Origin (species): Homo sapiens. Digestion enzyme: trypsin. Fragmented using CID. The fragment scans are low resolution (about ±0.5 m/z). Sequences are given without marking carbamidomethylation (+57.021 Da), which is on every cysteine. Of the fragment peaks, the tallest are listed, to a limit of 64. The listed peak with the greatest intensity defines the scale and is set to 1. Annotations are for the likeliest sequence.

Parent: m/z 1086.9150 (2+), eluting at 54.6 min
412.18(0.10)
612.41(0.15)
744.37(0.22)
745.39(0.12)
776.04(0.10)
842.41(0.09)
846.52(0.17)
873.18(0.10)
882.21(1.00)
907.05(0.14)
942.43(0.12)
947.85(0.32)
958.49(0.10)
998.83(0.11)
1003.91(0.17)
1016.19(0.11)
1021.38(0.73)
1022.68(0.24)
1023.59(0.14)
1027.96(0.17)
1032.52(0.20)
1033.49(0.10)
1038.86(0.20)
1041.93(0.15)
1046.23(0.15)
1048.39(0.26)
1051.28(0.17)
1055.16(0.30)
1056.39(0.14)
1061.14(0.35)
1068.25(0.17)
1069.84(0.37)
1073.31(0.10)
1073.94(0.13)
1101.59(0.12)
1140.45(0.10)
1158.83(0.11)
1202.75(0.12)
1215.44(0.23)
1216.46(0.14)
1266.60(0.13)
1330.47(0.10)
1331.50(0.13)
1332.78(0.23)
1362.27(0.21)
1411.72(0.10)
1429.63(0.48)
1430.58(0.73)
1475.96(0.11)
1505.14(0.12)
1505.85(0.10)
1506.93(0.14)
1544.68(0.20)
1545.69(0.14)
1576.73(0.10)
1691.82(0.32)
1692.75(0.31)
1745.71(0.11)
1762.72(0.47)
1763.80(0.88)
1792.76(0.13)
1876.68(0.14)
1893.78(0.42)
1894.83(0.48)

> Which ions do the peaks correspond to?
* 612.41 = y5-NH3
* 744.37 = y6
* 745.39 = y6 iso1
* 842.41 = b7
* 958.49 = y8
* 1215.44 = b10
* 1216.46 = b10 iso1
* 1330.47 = b11
* 1331.50 = y11
* 1429.63 = b12
* 1544.68 = b13
* 1545.69 = b13 iso1
* 1691.82 = b14
* 1692.75 = b14 iso1
* 1762.72 = b15
* 1893.78 = b16
* 1894.83 = b16 iso1

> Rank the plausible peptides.
#1 YFAESDEEEDDVDFAMFN 0.99

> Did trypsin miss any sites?
No missed cleavages.

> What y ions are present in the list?
y6, y8 and y11.